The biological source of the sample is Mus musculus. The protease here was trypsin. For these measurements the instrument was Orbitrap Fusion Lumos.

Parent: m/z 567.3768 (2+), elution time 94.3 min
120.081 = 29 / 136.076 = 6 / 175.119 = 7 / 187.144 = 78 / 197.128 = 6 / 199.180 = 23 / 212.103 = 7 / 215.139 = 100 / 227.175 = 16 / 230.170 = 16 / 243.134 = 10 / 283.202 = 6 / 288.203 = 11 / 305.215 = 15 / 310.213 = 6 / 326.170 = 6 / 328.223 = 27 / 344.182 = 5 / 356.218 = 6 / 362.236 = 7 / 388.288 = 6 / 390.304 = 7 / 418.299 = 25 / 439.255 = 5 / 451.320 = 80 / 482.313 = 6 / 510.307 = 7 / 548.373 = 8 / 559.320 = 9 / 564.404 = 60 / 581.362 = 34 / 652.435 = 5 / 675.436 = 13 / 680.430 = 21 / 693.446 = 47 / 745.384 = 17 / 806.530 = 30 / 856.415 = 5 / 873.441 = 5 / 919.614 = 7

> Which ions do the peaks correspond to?
451.32,y(1) +K(+304.21)
564.40,y(2) +I
693.45,y(3) +E
806.53,y(4) +I
227.18,b(2) +IL
328.22,b(3) +T
675.44,y(3)-H2O
310.21,b(3)-H2O
199.18,a(2)
326.17,internal TIE-H2O
344.18,internal TIE
356.22,internal IEI
305.22,whole tag

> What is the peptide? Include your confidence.
ILTIEIK(+304.21)
Confidence: good, 90%
Alternative assignments: ILTIELK(+304.21) [speculative, 10%]

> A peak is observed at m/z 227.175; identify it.
The signal at m/z 227.175 corresponds to b(2), namely the first 2 residues (IL), charge 1+.